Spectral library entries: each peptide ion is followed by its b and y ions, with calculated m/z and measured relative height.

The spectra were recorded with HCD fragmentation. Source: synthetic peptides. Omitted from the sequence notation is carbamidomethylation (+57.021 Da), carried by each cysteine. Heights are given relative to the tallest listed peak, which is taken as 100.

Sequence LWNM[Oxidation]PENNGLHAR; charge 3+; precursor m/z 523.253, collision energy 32
[504.254,100] (y(9)++)
[1007.502,69] (y(9))
[300.171,39] (b(2))
[383.215,35] (y(3))
[781.406,26] (y(7))
[553.320,20] (y(5))
[414.214,20] (b(3))
[246.156,17] (y(2))
[577.772,16] (y(10)++)
[175.119,16] (y(1))
[667.363,15] (y(6))
[634.794,14] (y(11)++)
[910.449,10] (y(8))
[561.249,8] (b(4))
[455.728,6] (y(8)++)
[192.111,5] (y(3)++)
[496.299,4] (y(4))
[391.207,4] (y(7)++)
[727.833,4] (y(12)++)
[334.185,3] (y(6)++)
[1154.537,1] (y(10))
[248.653,1] (y(4)++)

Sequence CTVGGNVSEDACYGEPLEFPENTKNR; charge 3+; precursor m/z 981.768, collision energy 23
[1292.074,100] (y(23)++)
[1128.497,73] (y(19)++)
[1341.609,58] (y(24)++)
[858.443,44] (y(7))
[672.849,42] (y(11)++)
[262.086,40] (b(2))
[1344.691,37] (y(11))
[1263.564,27] (y(22)++)
[1178.031,24] (y(20)++)
[1005.511,23] (y(8))
[1235.053,19] (y(21)++)
[1084.981,19] (y(18)++)
[688.308,16] (b(7))
[927.428,16] (y(15)++)
[361.154,15] (b(3))
[429.725,14] (y(7)++)
[1020.460,12] (y(17)++)
[503.259,12] (y(8)++)
[1247.638,11] (y(10))
[847.413,10] (y(14)++)
[175.119,9] (y(1))
[1134.554,9] (y(9))
[589.240,7] (b(6))
[737.370,6] (y(12)++)

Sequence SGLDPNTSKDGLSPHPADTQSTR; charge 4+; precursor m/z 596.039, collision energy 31
[670.328,100] (y(19)+++)
[708.670,41] (y(20)+++)
[875.422,26] (y(8))
[438.215,16] (y(8)++)
[765.372,13] (y(22)+++)
[145.061,11] (b(2))
[746.365,11] (y(21)+++)
[258.145,9] (b(3))
[373.172,9] (b(4))
[741.353,8] (y(14)++)
[555.270,7] (y(10)++)
[592.305,7] (y(5))
[637.977,6] (y(18)+++)
[683.839,6] (y(13)++)
[848.916,5] (y(16)++)
[899.440,4] (y(17)++)
[900.442,4] (b(9))
[707.332,4] (y(6))
[702.663,4] (b(21)+++)
[778.369,3] (y(7))
[805.400,3] (y(15)++)
[506.744,3] (y(9)++)
[598.786,3] (y(11)++)
[599.962,2] (y(17)+++)
[175.119,2] (y(1))
[956.461,2] (y(18)++)
[1109.533,1] (y(10))
[655.328,1] (y(12)++)
[1015.469,1] (b(10))
[1004.988,1] (y(19)++)
[566.280,1] (y(16)+++)
[363.199,1] (y(3))

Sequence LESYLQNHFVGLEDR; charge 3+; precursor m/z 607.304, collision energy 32
[789.389,100] (y(13)++)
[243.134,64] (b(2))
[589.294,58] (y(5))
[835.431,55] (y(7))
[688.362,45] (y(6))
[664.341,40] (y(11)++)
[1086.533,33] (y(9))
[972.490,33] (y(8))
[175.119,30] (y(1))
[290.146,25] (y(2))
[853.910,23] (y(14)++)
[745.873,22] (y(12)++)
[1214.591,16] (y(10))
[607.799,15] (y(10)++)
[543.770,13] (y(9)++)
[419.188,10] (y(3))
[330.166,10] (b(3))
[486.749,9] (y(8)++)
[532.273,5] (y(4))
[493.241,5] (b(8)++)
[1327.675,4] (y(11))
[1288.632,3] (b(11))
[1132.542,1] (b(9))